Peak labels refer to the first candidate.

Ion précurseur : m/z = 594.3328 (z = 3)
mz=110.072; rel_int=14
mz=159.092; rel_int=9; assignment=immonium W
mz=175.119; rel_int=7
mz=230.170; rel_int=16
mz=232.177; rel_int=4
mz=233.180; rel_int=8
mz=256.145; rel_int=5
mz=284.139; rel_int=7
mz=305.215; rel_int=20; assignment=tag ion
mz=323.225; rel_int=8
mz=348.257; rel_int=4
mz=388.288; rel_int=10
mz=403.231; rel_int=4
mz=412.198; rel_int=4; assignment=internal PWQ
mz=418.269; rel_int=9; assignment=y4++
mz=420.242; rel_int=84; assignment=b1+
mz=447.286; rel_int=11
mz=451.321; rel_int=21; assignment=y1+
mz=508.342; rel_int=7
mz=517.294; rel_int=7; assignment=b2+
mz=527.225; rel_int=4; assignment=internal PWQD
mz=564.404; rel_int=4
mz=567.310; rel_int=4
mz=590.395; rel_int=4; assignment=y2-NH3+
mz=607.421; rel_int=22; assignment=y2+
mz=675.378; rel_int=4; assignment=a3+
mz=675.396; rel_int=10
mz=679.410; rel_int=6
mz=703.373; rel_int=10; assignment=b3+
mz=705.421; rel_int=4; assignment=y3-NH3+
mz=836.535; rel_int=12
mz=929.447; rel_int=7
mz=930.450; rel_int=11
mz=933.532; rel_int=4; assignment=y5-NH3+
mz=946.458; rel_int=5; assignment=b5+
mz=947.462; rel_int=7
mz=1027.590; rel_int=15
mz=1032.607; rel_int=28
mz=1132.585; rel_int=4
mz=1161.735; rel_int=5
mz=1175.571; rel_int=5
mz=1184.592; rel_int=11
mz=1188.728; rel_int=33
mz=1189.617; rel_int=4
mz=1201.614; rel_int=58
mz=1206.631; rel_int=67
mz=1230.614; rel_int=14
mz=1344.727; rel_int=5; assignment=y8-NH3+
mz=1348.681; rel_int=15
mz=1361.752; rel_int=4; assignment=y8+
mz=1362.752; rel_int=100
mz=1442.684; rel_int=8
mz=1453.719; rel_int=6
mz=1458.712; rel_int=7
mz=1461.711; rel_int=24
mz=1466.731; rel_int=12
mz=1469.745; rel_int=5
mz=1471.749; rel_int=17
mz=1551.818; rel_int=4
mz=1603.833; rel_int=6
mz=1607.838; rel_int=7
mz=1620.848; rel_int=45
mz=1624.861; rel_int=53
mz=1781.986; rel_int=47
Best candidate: (+304.21)-DPWQDLDRK(+304.21) (0.99)
Molecular formula: C67[13C]14H127N17[15N]4O23
Precursor mass error: +0.1 ppm
Explained intensity: 22%
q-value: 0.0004
Protein's organism: Python bivittatus
Measured neutral mass: 1779.977 Da
Residues the ladder does not order: Q4-D5, L6-D7

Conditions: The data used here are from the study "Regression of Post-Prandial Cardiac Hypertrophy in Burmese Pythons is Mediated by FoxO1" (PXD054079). The sample derives from Python bivittatus. Sample details: material: heart ventricle tissue; mixed: pooled feeding timepoints (TMT multiplex). Cleaved with trypsin. Recorded on Q Exactive HF-X. Charge deconvolution was applied to those fragments whose charge was readable.